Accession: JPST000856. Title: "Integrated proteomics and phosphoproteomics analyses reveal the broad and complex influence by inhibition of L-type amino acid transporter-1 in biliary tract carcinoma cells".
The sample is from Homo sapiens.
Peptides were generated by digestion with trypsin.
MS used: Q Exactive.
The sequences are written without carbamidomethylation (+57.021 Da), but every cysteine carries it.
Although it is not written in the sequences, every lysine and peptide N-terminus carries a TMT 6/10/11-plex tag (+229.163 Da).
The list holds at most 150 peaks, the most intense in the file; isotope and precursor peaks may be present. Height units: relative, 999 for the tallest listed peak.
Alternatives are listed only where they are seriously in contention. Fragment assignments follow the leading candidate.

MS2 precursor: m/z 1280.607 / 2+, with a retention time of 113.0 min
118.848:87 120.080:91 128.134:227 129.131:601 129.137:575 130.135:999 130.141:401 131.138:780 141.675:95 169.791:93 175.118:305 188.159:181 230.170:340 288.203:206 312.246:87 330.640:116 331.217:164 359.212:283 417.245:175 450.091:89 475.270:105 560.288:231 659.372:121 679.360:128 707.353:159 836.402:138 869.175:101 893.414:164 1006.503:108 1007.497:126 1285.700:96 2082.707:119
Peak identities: y(1)+ +R at 175.118, y(2)+ +L at 288.203, y(3)+ +E at 417.245, y(5)+ +LE at 659.372, b(1)+ +E at 359.212, b(4)+ +GSG at 560.288, b(5)+ +F at 707.353, b(6)+ +E at 836.402, b(7)+ +G at 893.414, b(8)+ +L at 1006.503, a(1)+ at 331.217, a(3)+ at 475.270, a(5)+ at 679.360, imm F at 120.080, tag ion at 230.170, reporter at 128.134, reporter at 129.131, reporter at 129.137, reporter at 130.135, reporter at 130.141, reporter at 131.138
Peptide candidates:
1. EGSGFEGLDSSTASSMELEELR	90%
Modifications: only the fixed ones
Formula: C103[13C]4H171N26[15N]O43S
Calculated mass: 2559.1849 Da
Explained intensity: 84%
Bond coverage: 10 of 21
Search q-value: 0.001
Precursor neutral mass: 2559.199 Da